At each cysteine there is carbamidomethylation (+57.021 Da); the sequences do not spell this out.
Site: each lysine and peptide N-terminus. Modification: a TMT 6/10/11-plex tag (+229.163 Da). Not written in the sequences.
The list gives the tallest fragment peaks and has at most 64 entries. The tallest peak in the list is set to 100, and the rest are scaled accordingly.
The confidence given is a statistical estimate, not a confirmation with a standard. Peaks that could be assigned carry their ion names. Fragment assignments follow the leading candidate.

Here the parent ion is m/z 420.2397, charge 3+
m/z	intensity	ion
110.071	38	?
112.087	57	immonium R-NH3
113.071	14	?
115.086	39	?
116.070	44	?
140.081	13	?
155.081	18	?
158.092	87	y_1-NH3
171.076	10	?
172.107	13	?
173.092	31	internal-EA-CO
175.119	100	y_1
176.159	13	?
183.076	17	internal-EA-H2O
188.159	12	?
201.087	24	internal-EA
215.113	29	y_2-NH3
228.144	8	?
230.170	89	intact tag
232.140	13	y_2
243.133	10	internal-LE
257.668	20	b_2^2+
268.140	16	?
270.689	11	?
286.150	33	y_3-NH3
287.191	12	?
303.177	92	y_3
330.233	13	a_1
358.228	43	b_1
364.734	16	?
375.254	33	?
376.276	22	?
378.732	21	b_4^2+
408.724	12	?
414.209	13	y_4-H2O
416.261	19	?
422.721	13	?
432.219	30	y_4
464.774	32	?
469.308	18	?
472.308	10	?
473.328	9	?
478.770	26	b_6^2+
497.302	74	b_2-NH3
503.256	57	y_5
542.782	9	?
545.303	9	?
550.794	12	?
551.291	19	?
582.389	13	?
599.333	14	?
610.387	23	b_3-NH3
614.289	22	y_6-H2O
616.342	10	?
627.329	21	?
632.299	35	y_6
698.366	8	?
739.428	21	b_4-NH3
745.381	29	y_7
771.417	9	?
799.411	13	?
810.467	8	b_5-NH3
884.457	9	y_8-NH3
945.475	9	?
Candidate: QRLEAEAGR
Confidence: 99%
Chemical formula: C49[13C]4H92N17[15N]O17; Calculated mass: 1257.6992 Da; Explained intensity: 64%; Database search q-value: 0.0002; Observed mass: 1257.697 Da

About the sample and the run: Sampled organism(s): Homo sapiens. Recorded for this sample: strain: KKU-100; material: biliary tract cancer cells; extract: whole proteome. Digestion enzyme: trypsin. Acquired on Q Exactive.